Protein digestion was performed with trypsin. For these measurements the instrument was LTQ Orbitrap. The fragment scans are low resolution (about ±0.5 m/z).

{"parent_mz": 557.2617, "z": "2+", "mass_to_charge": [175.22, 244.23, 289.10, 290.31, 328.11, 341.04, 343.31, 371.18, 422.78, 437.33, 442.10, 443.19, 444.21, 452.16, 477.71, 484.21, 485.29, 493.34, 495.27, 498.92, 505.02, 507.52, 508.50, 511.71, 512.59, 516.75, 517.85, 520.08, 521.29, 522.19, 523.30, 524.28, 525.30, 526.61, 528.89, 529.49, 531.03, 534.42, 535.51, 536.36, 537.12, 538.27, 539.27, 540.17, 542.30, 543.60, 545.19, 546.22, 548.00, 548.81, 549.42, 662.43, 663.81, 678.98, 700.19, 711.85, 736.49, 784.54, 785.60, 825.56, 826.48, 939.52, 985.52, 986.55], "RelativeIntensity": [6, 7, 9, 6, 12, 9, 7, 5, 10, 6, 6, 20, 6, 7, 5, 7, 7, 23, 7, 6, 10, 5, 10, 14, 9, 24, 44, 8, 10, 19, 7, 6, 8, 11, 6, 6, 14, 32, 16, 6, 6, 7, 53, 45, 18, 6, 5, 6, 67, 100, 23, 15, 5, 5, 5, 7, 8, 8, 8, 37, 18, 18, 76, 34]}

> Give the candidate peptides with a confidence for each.
KC(+57.02)YQMIDR
ID confidence: high

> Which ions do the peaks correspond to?
y1 at 175.22; b2 at 289.10; b3 at 452.16; y7^2 at 493.34; y4 at 534.42; parent-H2O^2 at 548.00; y5 at 662.43; y6 at 825.56; y6 iso1 at 826.48; b7 at 939.52; y7 at 985.52; y7 iso1 at 986.55

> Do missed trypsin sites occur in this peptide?
Uncut after K1; total 1.

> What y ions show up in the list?
y1, y4, y5, y6 and y7.

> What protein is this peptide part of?
Protein prune homolog 2 (Prune2, Q52KR3), residues 2964 to 2971.